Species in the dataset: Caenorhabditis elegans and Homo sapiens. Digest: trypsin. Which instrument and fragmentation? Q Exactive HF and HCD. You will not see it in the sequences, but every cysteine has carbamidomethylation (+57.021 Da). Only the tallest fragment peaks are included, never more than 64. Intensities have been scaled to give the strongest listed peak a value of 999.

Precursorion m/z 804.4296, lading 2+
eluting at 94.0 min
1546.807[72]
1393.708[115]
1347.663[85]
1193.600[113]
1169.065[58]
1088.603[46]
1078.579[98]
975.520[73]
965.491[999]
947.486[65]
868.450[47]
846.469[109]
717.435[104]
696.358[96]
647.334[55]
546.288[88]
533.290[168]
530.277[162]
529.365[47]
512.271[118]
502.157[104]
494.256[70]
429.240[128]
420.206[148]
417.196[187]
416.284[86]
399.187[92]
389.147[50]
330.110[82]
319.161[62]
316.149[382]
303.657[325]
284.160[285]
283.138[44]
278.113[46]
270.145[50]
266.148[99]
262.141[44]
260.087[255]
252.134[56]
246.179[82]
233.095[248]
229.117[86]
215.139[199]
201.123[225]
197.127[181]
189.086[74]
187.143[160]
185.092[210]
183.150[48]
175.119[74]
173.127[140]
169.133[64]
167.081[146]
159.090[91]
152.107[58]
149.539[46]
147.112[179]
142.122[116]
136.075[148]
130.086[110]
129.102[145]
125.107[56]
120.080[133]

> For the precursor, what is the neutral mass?
It is 1606.845 Da, since (m/z − 1.00728) × 2 gives that value.

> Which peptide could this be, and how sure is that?
* LTSLDIPATYLTGDK	secure

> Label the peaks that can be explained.
147.112: y1
262.141: y2
319.161: y3
420.206: y4
533.290: y5
696.358: y6
868.450: y8
965.491: y9
1078.579: y10
1193.600: y11
1393.708: y13
215.139: b2
530.277: b5
129.102: y1-18
130.086: y1-17
947.486: y9-18
197.127: b2-18
284.160: b3-18
512.271: b5-18
187.143: a2
173.127: int. SL-28
189.086: int. TS
201.123: int. SL
229.117: int. LD
252.134: int. PAT-18
270.145: int. PAT
316.149: int. SLD
417.196: int. TSLD
546.288: int. PATYL
647.334: int. PATYLT
136.075: imm Y

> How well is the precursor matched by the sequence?
We calculate m/z 804.4300, so the error is -0.5 ppm.